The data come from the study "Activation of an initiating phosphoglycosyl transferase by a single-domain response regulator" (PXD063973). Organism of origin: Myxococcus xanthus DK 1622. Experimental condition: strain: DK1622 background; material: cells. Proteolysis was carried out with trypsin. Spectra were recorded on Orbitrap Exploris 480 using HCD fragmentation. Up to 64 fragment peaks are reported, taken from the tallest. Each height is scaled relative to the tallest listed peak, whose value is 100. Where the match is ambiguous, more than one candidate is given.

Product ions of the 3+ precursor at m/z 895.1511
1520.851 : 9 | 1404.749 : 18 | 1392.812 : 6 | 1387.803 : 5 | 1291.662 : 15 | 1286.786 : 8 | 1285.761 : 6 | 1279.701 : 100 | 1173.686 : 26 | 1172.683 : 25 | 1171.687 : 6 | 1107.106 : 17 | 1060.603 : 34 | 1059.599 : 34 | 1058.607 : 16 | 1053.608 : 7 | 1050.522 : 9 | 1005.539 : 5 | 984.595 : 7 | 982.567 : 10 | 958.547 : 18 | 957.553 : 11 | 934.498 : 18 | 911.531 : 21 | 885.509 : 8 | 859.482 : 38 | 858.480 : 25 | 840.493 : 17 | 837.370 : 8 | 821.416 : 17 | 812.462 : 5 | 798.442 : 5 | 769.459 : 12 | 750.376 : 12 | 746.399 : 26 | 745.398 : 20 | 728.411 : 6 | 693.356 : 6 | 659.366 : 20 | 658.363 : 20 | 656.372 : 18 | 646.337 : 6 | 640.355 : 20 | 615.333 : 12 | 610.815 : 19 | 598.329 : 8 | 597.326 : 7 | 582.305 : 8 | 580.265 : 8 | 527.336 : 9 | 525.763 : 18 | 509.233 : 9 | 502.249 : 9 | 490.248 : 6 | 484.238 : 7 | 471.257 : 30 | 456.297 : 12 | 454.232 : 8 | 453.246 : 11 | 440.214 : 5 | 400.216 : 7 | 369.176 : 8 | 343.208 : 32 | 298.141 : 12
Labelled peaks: 298.141: internal-PEA, 343.208: y3, 369.176: internal-PEAA, 400.216: b4, 440.214: internal-PEAAA, 453.246: b5-H2O, 454.232: b5-NH3, 456.297: y4, 471.257: b5, 509.233: internal-PPDAQ, 527.336: y5, 640.355: y13 2+, 656.372: y6, 769.459: y7, 840.493: y8, 911.531: y9, 982.567: y10, 1050.522: b11, 1053.608: y11, 1107.106: y23 2+, 1279.701: y13, 1291.662: b14, 1404.749: b15, 1520.851: y16
Interpretation: QSALAPPDAQALGALPEAAAALEALPAR
Certainty: 0.99
Other candidates: n/a
Error: -1.0 ppm
Backbone bonds with an ion: 15 of 27
From protein: Methyltransferase, RsmB/NOP family (MXAN_2578, Q1D976)
Protein positions: 136-163
Species: Myxococcus xanthus